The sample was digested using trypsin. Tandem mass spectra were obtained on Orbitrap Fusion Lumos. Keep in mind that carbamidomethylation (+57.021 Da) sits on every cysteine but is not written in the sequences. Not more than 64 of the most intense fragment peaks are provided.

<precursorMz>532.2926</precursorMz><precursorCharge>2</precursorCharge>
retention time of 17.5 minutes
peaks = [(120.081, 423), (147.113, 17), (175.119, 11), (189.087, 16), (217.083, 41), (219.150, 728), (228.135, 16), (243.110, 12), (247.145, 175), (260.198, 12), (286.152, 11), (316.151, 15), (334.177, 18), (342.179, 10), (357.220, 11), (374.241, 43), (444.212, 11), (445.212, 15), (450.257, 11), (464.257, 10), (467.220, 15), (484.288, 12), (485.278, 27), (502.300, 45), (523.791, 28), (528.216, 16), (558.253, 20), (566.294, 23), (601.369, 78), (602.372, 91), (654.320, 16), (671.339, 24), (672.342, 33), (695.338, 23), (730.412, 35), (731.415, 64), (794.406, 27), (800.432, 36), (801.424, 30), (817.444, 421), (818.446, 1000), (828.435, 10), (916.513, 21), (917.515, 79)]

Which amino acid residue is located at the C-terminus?
Lysine, K.

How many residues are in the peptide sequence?
Its length is 9 residues.

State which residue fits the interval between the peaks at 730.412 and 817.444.
A gap of 87.032 fits serine (S), residue mass 87.032.

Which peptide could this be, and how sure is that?
FVSEVQNLK
Estimated probability: 99%

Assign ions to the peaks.
120.081: imm(F), 147.113: y1, 189.087: int SE-CO, 217.083: int SE, 219.150: a2, 228.135: int VQ, 243.110: int QN, 247.145: b2, 260.198: y2, 316.151: int VSE, 334.177: b3, 342.179: int VQN, 374.241: y3, 444.212: int SEVQ, 445.212: b4-H2O, 484.288: y4-H2O, 485.278: y4-NH3, 502.300: y4, 601.369: y5, 672.342: b6-H2O, 730.412: y6, 817.444: y7, 916.513: y8

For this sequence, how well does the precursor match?
Compared with the calculated m/z (532.2928), the error amounts to -0.3 ppm.